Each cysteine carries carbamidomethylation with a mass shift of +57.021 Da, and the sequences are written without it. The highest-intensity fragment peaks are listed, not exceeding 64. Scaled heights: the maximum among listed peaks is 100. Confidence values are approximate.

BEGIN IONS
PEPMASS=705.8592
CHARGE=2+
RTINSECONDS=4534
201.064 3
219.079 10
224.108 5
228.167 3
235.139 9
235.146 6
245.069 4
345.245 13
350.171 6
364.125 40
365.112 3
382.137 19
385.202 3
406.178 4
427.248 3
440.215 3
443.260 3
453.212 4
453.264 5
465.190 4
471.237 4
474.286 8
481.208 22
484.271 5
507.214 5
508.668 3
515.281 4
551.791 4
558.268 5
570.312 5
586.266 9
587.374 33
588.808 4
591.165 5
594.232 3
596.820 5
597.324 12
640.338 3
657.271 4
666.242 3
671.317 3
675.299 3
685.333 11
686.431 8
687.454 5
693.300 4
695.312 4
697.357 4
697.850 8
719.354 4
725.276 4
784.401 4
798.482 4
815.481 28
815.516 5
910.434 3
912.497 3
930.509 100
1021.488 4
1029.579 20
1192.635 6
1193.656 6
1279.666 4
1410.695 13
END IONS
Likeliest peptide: MSYVDEVLEVVK (99%)
PTMs: none | Formula: C63H103N13O21S | Calculated monoisotopic mass: 1409.7112 Da | Precursor error: -5.2 ppm | Explained intensity: 63% | Bond coverage: 9 of 11 | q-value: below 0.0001 | Order not fixed by the main ion series: V10-K12
Annotation: 930.509 y8 | 364.125 b3-H2O | 587.374 y5 | 815.481 y7 | 481.208 b4 | 1029.579 y9 | 382.137 b3 | 345.245 y3 | 219.079 b2 | 474.286 y4 | 686.431 y6 | 350.171 int SYV | 1192.635 y10 | 596.820 y10++ | 515.281 y9++ | 1279.666 y11 | 725.276 b6 | 453.212 a4 | 201.064 b2-H2O | 228.167 y2-H2O | 640.338 y11++ | 912.497 y8-H2O

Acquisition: Cleaved with trypsin.